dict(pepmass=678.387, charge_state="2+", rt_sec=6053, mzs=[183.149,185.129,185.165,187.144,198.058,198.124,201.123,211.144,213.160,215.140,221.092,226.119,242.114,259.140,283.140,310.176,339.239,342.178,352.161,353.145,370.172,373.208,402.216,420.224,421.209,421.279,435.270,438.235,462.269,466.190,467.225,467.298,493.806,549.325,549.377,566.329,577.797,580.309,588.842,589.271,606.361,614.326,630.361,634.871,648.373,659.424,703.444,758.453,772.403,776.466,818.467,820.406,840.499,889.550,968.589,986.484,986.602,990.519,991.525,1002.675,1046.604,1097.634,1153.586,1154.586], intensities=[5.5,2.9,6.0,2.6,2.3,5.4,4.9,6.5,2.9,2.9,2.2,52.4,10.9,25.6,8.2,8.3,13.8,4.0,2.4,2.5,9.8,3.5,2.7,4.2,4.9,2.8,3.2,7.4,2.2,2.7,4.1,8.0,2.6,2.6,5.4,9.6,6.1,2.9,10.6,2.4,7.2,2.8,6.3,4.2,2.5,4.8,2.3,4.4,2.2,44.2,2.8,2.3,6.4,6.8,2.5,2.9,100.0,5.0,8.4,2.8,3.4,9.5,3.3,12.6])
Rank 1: SGPQPLPLKQYK
Reliability: 99%
Chemical formula: C63H102N16O17; Intensity explained: 70%; Bond coverage: 9 of 11; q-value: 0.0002; Protein: Cytochrome b6-f complex iron-sulfur subunit (petC, Q9F722); Location: 157-168
Assignments:
mz,ion
183.15,int. PL-28
198.12,int. PQ-28
211.14,int. PL
226.12,int. PQ
242.11,b(3)
283.14,int. GPQ
310.18,y(2)
339.24,int. PLK
342.18,a(4)
352.16,b(4)-18
353.15,b(4)-17
370.17,b(4)
420.22,y(3)-18
421.21,y(3)-17
421.28,int. PLPL
438.24,y(3)
467.23,b(5)
467.30,int. PLKQ
493.81,y(8)(2+)
549.33,y(9)-17(2+)
549.38,int. PLPLK
566.33,y(4)
580.31,b(6)
606.36,y(10)(2+)
630.36,int. PLKQY
634.87,y(11)(2+)
776.47,y(6)
889.55,y(7)
986.60,y(8)
1046.60,b(10)
1097.63,y(9)-17

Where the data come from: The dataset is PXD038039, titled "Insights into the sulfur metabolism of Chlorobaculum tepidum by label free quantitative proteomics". The sample was taken from Chlorobaculum tepidum TLS. The digesting enzyme was trypsin. The fragments were produced by HCD.